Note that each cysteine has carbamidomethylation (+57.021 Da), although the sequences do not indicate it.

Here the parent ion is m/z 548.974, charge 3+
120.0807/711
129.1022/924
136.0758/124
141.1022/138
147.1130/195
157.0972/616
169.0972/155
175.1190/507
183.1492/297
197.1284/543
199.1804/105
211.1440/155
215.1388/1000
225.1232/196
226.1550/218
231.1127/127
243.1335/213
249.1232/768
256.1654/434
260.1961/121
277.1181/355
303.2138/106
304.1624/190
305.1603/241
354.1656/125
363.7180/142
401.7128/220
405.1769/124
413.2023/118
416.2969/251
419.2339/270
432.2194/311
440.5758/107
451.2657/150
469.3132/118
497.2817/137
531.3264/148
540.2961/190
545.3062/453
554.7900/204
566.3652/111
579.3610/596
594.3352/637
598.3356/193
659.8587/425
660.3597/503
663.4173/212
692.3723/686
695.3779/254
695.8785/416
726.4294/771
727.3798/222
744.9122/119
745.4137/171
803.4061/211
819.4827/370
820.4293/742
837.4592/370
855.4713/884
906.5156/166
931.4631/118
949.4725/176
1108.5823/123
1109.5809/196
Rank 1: [Carbamyl]-IVAPISDSPKPPPQR, high, 99%
Calculated monoisotopic mass: 1643.8995 Da
Bonds covered: 9 of 14
Species: Homo sapiens
Neutral mass: 1643.900 Da
Ion assignments: y1 at 175.1190, y4 at 497.2817, y5 at 594.3352, y7 at 819.4827, y8 at 906.5156, y10 at 1108.5823, y10++ at 554.7900, y12++ at 659.8587, y13++ at 695.3779, y14++ at 744.9122, b1 at 157.0972, b2 at 256.1654, a1 at 129.1022, internal PISD at 413.2023, y12++ 13C at 660.3597, y13++ 13C at 695.8785, y14++ 13C at 745.4137

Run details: Sample origin: Homo sapiens. Recorded for this sample: clinical group: histologically normal; time: adult; material: CD4+ T cells; extract: basic reversed-phase peptide fractionation; method: basic reversed-phase fractionation, LTQ Orbitrap Elite; fraction: 08. Peptides were generated by digestion with trypsin. Ion dissociation was performed by HCD.